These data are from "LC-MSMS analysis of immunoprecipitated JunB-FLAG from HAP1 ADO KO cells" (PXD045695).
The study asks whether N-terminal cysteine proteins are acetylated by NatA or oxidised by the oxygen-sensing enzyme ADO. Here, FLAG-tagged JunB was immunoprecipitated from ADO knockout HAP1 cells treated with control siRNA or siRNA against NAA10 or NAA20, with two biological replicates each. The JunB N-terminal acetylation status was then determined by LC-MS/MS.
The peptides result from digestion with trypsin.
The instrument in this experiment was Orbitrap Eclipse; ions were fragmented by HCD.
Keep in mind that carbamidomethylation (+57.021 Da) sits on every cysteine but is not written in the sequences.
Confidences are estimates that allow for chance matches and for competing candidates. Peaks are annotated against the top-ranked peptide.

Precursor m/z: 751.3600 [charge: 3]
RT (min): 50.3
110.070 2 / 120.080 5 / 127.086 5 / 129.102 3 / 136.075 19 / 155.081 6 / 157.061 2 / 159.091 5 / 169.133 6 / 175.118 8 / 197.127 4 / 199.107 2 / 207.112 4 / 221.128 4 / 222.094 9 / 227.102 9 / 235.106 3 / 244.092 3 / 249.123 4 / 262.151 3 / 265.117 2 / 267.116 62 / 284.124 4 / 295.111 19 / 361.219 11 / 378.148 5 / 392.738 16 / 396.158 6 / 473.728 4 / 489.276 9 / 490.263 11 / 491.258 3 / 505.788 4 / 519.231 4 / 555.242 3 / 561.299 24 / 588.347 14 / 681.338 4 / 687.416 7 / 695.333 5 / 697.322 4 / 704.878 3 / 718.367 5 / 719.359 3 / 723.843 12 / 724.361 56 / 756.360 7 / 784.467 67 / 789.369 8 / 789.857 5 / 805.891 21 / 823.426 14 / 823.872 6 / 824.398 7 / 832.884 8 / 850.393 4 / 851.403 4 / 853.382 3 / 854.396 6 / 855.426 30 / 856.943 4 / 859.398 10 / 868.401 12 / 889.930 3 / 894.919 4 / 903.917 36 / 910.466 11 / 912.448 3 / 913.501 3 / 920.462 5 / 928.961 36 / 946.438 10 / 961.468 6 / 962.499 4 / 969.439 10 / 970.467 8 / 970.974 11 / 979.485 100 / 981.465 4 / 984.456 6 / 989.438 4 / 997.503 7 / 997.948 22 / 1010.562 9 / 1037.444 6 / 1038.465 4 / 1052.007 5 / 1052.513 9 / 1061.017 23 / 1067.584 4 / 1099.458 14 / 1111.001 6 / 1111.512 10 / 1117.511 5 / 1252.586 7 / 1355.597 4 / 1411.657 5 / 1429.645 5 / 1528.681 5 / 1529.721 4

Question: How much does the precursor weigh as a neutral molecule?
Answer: 2251.058 Da, obtained as 3 × (m/z − 1.00728).

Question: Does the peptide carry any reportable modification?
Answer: No, none to report.

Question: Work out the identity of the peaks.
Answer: 175.118 [y1]; 262.151 [y2]; 361.219 [y3]; 490.263 [y4]; 561.299 [y5]; 724.361 [y6]; 823.426 [y7]; 910.466 [y8]; 997.503 [y9]; 1355.597 [y12]; 756.360 [y13^2]; 805.891 [y14^2]; 855.426 [y15^2]; 928.961 [y16^2]; 979.485 [y17^2]; 1061.017 [y18^2]; 295.111 [b2]; 396.158 [b3]; 1429.645 [b12]; 946.438 [b16^2]; 970.974 [y17-NH3^2]; 1052.007 [y18-H2O^2]; 1052.513 [y18-NH3^2]; 378.148 [b3-H2O]; 267.116 [a2]; 207.112 [internal YA-CO]; 221.128 [internal TF-CO]; 235.106 [internal YA]; 244.092 [internal EN]; 249.123 [internal TF]; 265.117 [internal YT]; 120.080 [Imm-F]; 136.075 [Imm-Y]

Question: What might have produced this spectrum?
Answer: MYTFVVRDENSSVYAEVSR, confident
Probable second peptide in the scan: GPVPRMDGLEEAHGMSAAMGPEPVVQSVR/4 at m/z 751.87, with 155.081 [b2]; 489.276 [y4]; 588.347 [y5]; 687.416 [y6]; 784.467 [y7]; 1010.562 [y9]; 1067.584 [y10]